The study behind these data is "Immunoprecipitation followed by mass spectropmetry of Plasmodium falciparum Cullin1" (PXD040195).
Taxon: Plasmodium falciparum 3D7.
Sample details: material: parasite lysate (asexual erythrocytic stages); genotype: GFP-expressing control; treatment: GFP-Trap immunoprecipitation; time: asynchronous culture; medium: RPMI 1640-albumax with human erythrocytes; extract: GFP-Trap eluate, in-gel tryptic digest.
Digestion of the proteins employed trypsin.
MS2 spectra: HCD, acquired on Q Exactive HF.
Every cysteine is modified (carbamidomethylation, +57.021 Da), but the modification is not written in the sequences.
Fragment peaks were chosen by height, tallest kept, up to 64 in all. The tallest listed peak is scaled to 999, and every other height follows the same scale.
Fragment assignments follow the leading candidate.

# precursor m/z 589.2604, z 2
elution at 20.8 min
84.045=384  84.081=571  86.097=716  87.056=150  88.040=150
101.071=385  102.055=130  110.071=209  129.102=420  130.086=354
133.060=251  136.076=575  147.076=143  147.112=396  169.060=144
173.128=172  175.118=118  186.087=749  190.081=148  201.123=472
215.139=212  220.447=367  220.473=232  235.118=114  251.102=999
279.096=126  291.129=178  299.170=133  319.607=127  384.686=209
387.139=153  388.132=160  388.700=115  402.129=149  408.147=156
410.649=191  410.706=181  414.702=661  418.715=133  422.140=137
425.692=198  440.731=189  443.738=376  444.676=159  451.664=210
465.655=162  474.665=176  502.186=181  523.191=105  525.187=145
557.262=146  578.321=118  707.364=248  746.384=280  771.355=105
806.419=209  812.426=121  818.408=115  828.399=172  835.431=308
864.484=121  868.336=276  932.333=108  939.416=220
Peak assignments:
147.11 → y1 +K
771.36 → y6
279.10 → b2 +DY
932.33 → b7
129.10 → y1-H2O
130.09 → y1-NH3
835.43 → y7-CH4SO
88.04 → a1
251.10 → a2
557.26 → precursor-CH4SO(2+)
84.05 → imm Q-NH3
84.08 → imm K-NH3
86.10 → imm L/I
87.06 → imm N
101.07 → imm Q
136.08 → imm Y
Match: DYQELM(ox)NVK + a sodium ion in place of a proton (+21.982 Da) (site open) [30%]